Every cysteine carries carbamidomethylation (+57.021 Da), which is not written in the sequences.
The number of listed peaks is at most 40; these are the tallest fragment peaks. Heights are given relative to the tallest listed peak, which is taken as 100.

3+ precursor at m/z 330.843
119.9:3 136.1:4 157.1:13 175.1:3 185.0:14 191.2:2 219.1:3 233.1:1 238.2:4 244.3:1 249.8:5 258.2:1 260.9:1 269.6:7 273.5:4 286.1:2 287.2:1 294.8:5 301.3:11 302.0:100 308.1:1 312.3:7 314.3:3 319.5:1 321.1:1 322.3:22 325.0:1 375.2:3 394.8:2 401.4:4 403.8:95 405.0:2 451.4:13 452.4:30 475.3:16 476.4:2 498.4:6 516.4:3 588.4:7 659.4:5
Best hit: SPFAIYHR
How sure: very high
Modifications: none | Theoretical neutral mass: 989.5083 Da | Intensity explained: 78% | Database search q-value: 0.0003
Assignments:
136.1 → imm(Y)
157.1 → a2 or y1-18
175.1 → y1
185.0 → b2
238.2 → y3^2
249.8 → b5-18^2
294.8 → y4^2
302.0 → y7^3
312.3 → y2
403.8 → y6^2
452.4 → y7^2
475.3 → y3
476.4 → y3 isotope
498.4 → b5-18
516.4 → b5
588.4 → y4
659.4 → y5

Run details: The origin of the sample is Oryza sativa. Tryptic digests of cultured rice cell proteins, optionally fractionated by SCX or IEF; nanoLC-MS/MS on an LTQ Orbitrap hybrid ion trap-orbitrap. Experimental condition: material: undifferentiated cultured cells; extract: tryptic digest. Proteolytic enzyme: trypsin. Measurements were performed with LTQ Orbitrap as the instrument. Fragments were measured at unit resolution, so match them within 0.5 m/z.